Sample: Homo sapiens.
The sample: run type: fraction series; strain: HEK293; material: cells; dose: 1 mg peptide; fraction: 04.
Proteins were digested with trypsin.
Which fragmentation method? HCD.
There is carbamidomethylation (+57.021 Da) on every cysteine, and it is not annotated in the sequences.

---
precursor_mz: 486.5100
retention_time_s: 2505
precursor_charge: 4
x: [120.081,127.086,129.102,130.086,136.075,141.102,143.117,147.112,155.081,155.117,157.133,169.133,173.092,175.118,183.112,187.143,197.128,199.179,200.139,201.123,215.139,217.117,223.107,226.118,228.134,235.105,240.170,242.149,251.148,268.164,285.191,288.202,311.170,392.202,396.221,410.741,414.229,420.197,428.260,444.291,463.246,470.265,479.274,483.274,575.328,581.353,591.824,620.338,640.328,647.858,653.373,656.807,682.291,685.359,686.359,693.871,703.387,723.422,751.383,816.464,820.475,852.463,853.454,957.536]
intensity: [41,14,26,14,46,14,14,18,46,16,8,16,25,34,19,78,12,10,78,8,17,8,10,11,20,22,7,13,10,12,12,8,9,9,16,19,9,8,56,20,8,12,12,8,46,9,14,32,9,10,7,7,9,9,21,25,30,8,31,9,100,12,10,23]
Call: NITLN(deam)FGPQHPAAHGVLR
Est. probability: 99%
Elemental formula: C87H135N27O24
Mass error: -3.3 ppm
Intensity explained: 39%
Cleavages seen: 12 of 17
Source protein: NADH dehydrogenase [ubiquinone] iron-sulfur protein 2, mitochondrial (NDUFS2, O75306)
Measured neutral mass: 1942.011 Da
Residues the ladder does not order: N1-I2, T3-L4, P8-Q9, G15-V16
Annotation: [(820.475, "y8+"), (200.139, "a2+"), (120.081, "imm. F"), (175.118, "y1+"), (620.338, "y12++"), (751.383, "y14++"), (693.871, "y13++"), (957.536, "y9+"), (228.134, "b2+"), (444.291, "y4+"), (410.741, "y8++"), (591.824, "y11++"), (479.274, "y9++"), (581.353, "y5+"), (685.359, "y13-NH3++"), (311.170, "b3-H2O+"), (288.202, "y2+"), (723.422, "y7+"), (420.197, "internal GPQH")]